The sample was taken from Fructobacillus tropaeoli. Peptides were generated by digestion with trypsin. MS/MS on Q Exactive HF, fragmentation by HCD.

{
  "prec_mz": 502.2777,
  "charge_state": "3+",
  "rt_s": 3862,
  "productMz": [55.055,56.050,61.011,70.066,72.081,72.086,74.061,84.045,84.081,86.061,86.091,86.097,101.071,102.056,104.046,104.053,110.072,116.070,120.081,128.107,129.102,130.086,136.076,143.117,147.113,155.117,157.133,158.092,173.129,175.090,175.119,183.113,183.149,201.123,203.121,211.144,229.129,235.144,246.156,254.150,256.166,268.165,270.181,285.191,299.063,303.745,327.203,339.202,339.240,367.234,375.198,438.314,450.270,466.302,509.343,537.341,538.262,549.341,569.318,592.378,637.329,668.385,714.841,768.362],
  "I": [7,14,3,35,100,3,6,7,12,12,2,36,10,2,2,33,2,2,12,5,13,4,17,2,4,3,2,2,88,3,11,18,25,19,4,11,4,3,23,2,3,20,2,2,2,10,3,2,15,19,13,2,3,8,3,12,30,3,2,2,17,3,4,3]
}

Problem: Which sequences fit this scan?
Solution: TVPLGVVAMVYEAR, probability 99%

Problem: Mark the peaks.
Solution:
175.119,y1
246.156,y2
375.198,y3
538.262,y4
637.329,y5
201.123,b2
158.092,y1-NH3
229.129,y2-NH3
183.113,b2-H2O
450.270,b5-H2O
549.341,b6-H2O
74.061,a1
173.129,a2
270.181,a3
183.149,int PL-CO
211.144,int PL
256.166,int GVV
268.165,int PLG
327.203,int GVVA
367.234,int VPLG
466.302,int PLGVV
537.341,int PLGVVA
70.066,imm P
72.081,imm V
84.045,imm E-H2O
86.097,imm L/I
102.056,imm E
104.053,imm M
136.076,imm Y

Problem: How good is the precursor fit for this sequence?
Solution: theoretical_mz=502.2779; error=-0.4 ppm.